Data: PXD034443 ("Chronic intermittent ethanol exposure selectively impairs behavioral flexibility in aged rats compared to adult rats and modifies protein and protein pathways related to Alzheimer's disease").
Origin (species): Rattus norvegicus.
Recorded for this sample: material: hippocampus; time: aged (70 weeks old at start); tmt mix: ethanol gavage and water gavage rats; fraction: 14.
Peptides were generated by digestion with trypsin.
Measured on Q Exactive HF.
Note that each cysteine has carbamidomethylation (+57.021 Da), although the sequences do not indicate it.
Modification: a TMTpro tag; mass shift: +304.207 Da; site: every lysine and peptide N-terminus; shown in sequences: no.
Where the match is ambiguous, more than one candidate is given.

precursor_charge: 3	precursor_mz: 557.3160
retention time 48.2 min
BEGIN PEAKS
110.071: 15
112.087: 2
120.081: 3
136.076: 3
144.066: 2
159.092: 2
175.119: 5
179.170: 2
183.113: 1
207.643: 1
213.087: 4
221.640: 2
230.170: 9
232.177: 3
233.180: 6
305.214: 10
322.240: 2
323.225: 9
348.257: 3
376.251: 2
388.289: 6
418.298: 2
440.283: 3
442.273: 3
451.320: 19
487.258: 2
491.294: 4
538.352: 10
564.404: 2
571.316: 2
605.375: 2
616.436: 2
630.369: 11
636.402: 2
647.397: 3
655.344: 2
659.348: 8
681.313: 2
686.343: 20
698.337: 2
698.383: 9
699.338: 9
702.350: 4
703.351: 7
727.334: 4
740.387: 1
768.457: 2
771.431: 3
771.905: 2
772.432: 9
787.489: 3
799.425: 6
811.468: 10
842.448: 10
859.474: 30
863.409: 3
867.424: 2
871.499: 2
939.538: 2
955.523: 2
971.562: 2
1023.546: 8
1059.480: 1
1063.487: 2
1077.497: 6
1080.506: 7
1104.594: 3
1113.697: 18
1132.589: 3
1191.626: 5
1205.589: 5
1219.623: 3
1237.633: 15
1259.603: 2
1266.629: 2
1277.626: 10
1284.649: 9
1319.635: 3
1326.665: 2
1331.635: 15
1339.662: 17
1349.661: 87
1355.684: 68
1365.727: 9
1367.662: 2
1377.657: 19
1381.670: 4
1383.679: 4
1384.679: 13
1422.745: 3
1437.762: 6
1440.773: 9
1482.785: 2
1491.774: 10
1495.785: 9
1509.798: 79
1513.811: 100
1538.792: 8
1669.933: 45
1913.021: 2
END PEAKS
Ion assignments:
y1	451.32
y2	538.35
y3	698.38
y4	811.47
y6	1023.55
b1	491.29
b2	647.40
b4	859.47
b6	1132.59
b7	1219.62
b2-NH3	630.37
b4-NH3	842.45
a6	1104.59
a7	1191.63
precursor	1669.93
imm(R-NH3)	112.09
imm(W)	159.09
cleaved tag	305.21
Top hit: WRPDLCSK [90%]
Chemical formula: C62[13C]14H122N16[15N]4O19S | Monoisotopic mass: 1668.9267 Da | Precursor error: -0.3 ppm | Bonds covered: 6 of 7 | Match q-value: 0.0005 | Neutral mass: 1668.926 Da